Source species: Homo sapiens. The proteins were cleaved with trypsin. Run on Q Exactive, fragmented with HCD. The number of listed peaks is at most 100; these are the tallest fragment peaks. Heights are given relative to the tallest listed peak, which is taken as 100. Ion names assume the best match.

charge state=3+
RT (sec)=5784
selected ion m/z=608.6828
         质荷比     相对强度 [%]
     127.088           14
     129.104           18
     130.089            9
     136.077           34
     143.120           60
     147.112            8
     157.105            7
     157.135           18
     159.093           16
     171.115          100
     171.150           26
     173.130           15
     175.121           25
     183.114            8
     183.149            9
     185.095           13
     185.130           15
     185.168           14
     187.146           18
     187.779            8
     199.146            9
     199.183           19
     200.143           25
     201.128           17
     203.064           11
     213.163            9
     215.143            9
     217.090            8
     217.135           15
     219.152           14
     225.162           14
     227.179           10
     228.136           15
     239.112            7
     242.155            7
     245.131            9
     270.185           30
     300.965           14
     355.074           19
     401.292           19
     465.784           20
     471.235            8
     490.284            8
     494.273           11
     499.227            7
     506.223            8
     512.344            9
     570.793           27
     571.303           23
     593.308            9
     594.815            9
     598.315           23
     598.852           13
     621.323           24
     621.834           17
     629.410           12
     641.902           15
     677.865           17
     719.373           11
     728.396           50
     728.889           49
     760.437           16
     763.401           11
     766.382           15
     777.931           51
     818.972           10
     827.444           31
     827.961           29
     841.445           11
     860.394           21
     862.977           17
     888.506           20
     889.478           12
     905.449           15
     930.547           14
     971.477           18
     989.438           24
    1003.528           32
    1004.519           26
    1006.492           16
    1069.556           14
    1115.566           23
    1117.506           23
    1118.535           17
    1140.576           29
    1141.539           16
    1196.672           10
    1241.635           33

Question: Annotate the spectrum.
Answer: 171.115 is b2 | 143.120 is a2 | 777.931 is y13++ | 728.396 is y12++ | 1241.635 is y10 | 1003.528 is y8 | 827.444 is y14++ | 270.185 is b3 | 1140.576 is y9 | 570.793 is y9++ | 175.121 is y1 | 621.323 is y10++ | 598.315 is b11++ | 888.506 is y7 | 401.292 is y3 | 677.865 is y11++ | 862.977 is y15++ | 760.437 is y6 | 629.410 is y5 | 719.373 is y12-H2O++

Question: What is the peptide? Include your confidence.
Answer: VAVVTLTHDQMIDLLR (confidence 0.99)

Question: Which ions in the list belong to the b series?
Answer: b2, b3 and b11.

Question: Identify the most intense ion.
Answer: What appears at m/z 171.115 is b2, namely the first 2 residues (VA), charge 1+.